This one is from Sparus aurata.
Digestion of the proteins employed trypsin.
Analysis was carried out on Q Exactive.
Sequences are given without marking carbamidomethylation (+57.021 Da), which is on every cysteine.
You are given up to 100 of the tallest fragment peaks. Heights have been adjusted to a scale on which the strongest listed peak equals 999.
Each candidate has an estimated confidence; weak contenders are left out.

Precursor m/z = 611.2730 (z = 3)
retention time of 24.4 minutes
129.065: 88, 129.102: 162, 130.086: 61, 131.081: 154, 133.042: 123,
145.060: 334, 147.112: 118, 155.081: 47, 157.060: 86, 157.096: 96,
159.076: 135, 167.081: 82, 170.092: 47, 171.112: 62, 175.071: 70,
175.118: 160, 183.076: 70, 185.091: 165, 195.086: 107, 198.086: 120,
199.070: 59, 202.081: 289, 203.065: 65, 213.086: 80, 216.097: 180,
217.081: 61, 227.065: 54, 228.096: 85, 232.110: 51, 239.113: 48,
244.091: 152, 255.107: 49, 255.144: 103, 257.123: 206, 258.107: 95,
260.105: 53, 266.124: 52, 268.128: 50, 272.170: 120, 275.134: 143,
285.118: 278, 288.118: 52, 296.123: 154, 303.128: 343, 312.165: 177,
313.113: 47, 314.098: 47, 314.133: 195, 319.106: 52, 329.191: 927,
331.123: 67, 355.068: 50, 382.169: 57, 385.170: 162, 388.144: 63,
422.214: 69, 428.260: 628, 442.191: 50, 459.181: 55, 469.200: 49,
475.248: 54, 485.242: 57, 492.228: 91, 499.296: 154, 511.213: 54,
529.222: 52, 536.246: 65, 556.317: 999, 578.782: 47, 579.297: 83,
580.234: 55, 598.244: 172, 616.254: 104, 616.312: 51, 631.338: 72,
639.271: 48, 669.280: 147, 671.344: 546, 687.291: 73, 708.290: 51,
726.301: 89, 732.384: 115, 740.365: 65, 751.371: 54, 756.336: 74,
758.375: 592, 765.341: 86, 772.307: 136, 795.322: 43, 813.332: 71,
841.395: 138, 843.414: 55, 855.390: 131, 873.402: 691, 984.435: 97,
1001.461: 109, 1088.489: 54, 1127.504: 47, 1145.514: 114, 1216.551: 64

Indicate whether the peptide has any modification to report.
Nope.

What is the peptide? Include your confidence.
SGGTPSEAGSQDSDGAVGPR (firm, 99%)

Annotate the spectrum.
y1: 175.118
y2: 272.170
y3: 329.191
y4: 428.260
y5: 499.296
y6: 556.317
y7: 671.344
y8: 758.375
y9: 873.402
y10: 1001.461
y11: 1088.489
y12: 1145.514
y13: 1216.551
y16²⁺: 765.341
b2: 145.060
b3: 202.081
b4: 303.128
b7: 616.254
b8: 687.291
y2-NH3: 255.144
y3-NH3: 312.165
y8-H2O: 740.365
y9-H2O: 855.390
y10-NH3: 984.435
y10-H2O²⁺: 492.228
y12-H2O: 1127.504
y16-H2O²⁺: 756.336
b4-H2O: 285.118
b5-H2O: 382.169
b6-H2O: 469.200
b7-H2O: 598.244
b8-H2O: 669.280
b9-H2O: 726.301
b10-H2O: 813.332
a4: 275.134
int. AG: 129.065
int. VG-CO: 129.102
int. GT-CO: 131.081
int. GP: 155.081
int. VG: 157.096
int. GT: 159.076
int. PS-H2O: 167.081
int. AV: 171.112
int. DS-CO: 175.071
int. PS: 185.091
int. SQ-H2O: 198.086
int. SE-H2O: 199.070
int. DS: 203.065
int. SQ: 216.097
int. SE: 217.081
int. QD: 244.091
int. EAG: 258.107
int. SEA: 288.118
int. PSE-H2O: 296.123
int. SQD-H2O: 313.113
int. PSE: 314.133
int. SQD: 331.123
int. PSEA: 385.170
int. GSQD: 388.144
int. PSEAG: 442.191
int. PSEAGS: 529.222